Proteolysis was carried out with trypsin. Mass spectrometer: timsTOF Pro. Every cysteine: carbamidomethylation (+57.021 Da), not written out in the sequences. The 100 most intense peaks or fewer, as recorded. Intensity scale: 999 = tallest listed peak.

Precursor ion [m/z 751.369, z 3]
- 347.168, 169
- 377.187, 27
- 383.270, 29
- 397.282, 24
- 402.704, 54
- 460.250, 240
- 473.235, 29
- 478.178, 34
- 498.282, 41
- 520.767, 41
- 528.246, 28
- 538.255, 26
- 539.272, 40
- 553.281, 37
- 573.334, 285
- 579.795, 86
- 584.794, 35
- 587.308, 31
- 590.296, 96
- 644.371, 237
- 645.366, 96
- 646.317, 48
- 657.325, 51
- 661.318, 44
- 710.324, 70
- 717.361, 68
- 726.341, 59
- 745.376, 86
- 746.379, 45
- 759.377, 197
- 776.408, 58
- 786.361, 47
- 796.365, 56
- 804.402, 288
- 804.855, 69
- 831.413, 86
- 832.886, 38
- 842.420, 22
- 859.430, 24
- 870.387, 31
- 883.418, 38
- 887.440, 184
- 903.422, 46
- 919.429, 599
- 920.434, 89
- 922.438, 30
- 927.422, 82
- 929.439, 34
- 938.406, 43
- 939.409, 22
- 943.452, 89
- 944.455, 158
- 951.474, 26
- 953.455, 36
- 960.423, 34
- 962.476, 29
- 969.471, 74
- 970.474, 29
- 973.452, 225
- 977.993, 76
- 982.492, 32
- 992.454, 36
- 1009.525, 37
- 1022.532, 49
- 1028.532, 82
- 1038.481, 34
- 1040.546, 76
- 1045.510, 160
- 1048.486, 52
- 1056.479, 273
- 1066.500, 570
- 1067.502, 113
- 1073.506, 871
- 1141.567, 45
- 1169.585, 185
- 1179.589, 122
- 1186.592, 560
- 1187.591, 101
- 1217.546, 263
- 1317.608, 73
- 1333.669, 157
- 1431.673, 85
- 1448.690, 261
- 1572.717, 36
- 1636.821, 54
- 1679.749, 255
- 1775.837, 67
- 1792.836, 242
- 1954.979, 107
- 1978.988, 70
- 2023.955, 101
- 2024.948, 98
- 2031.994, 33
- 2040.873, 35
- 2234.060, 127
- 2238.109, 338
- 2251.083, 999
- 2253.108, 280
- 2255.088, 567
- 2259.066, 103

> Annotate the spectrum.
347.168: y3+ | 460.250: y4+ | 573.334: y5+ | 644.371: y6+ | 804.402: y7+ | 402.704: y7++ | 919.429: y8+ | 1066.500: y9+ | 1179.589: y10+ | 590.296: y10++ | 383.270: b3+ | 759.377: b6+ | 887.440: b7+ | 944.455: b8+ | 1073.506: b9+ | 1186.592: b10+ | 1333.669: b11+ | 1448.690: b12+ | 804.855: b13++ | 1679.749: b14+ | 1792.836: b15+ | 953.455: b16++ | 1048.486: y9-H2O+ | 927.422: b8-NH3+ | 1056.479: b9-NH3+ | 528.246: b9-H2O++ | 584.794: b10-H2O++ | 1431.673: b12-NH3+ | 1775.837: b15-NH3+ | 973.452: b17-NH3++ | 1045.510: a9+ | 920.434: y8+ isotope | 1067.502: y9+ isotope | 1187.591: b10+ isotope

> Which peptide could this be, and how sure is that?
1) LLRDM[Oxidation]NQGELFDCALLGDR - 0.99

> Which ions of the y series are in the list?
y3, y4, y5, y6, y7, y8, y9 and y10.

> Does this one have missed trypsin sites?
It contains 1, located after R3.

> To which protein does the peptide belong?
Deubiquitinating protein VCPIP1 (Vcpip1, Q8CDG3), residues 147 to 165.

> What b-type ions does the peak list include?
b3, b6, b7, b8, b9, b10, b11, b12, b13, b14, b15 and b16.